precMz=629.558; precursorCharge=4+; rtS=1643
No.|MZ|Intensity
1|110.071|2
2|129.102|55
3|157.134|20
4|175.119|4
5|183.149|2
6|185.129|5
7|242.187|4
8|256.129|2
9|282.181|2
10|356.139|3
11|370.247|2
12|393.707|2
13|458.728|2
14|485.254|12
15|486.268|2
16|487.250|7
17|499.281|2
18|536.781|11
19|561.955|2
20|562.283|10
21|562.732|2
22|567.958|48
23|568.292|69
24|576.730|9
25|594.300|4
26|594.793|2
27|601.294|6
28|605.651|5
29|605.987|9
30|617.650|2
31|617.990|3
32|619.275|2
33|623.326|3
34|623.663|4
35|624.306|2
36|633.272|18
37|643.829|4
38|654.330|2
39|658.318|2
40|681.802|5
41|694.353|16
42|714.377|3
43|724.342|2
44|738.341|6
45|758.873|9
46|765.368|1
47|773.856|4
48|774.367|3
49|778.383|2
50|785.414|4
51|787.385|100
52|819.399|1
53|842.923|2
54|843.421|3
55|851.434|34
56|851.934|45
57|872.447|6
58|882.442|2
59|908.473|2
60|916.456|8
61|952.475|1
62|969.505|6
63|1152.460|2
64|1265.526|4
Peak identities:
487.25 y4
601.29 y5 +N
714.38 y6 +I
785.41 y7 +A
872.45 y8 +S
969.51 y9 +P
485.25 y9(2+)
356.14 b3 +MSH
1152.46 b10
576.73 b10(2+)
1265.53 b11 +L
633.27 b11(2+)
681.80 b12(2+) +P
738.34 b13(2+) +L
773.86 b14(2+) +A
129.10 y1-18
952.48 y9-17
110.07 imm H
Sequence: MSHPDFHNGELPLAPSAINPNEK [99%]
Modified residues: none; Calculated mass: 2514.1962 Da; Backbone bonds with an ion: 11 of 22; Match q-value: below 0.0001; Organism: Cellulophaga lytica

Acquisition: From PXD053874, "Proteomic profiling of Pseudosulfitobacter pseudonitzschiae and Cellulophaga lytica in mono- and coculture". Organisms in this study: Cellulophaga lytica and Pseudosulfitobacter pseudonitzschiae. Recorded for this sample: material: cells from agar colonies; medium: RMAR agar (1.2% agar). The protein sample was treated with trypsin for digestion. These are HCD spectra acquired on Orbitrap Exploris 480.